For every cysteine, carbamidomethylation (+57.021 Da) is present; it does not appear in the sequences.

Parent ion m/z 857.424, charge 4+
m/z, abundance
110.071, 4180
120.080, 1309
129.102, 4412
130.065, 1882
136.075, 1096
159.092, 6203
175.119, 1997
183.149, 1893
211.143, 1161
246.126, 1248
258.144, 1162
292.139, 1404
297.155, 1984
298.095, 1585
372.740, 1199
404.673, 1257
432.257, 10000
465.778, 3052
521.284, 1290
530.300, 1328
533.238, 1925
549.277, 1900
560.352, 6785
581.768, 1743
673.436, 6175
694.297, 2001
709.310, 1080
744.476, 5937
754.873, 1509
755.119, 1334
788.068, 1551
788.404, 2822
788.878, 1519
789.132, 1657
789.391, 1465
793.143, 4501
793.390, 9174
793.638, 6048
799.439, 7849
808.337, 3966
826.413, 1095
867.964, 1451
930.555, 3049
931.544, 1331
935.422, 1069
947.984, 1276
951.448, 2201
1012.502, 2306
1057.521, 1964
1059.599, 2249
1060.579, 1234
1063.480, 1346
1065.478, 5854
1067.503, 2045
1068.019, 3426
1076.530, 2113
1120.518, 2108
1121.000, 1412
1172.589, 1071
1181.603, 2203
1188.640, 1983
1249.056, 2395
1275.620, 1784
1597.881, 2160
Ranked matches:
1. SGLPGHCLENPLQECHPAQLEEWALKGISR | 99%
Calculated monoisotopic mass: 3425.6609 Da | Matched intensity: 79% | Backbone bonds with an ion: 20 of 29 | Measured neutral mass: 3425.667 Da | Order not shown by the fragments: S1-L3, P4-H6, L8-E9, P17-Q19, G27-S29
Peaks accounted for:
Imm-H 110.071
Imm-W 159.092
y1+ 175.119
int LP-CO 183.149
int LP 211.143
b3+ 258.144
int PGH 292.139
int PAQ 297.155
int HC 298.095
y7++ 372.740
y4+ 432.257
y8++ 465.778
a6+ 521.284
y9++ 530.300
b10++ 533.238
b6+ 549.277
y5+ 560.352
b11++ 581.768
y6+ 673.436
int PGHCLE 694.297
b7+ 709.310
y7+ 744.476
y20+++ 788.068
y20+++ iso1 788.404
y27++++ 793.143
y27++++ iso1 793.390
y27++++ iso2 793.638
y14++ 799.439
y15++ 867.964
y8+ 930.555
y16++ 947.984
b9+ 951.448
y17++ 1012.502
y9+ 1059.599
b19++ 1063.480
b10+ 1065.478
y18-NH3++ 1068.019
y18++ 1076.530
y20-H2O++ 1172.589
y20++ 1181.603
y10+ 1188.640
b22++ 1249.056
b12+ 1275.620
y14+ 1597.881

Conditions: Sample details: run type: standard. Acquired with HCD fragmentation. No biological sample was used; the peptides were synthesised.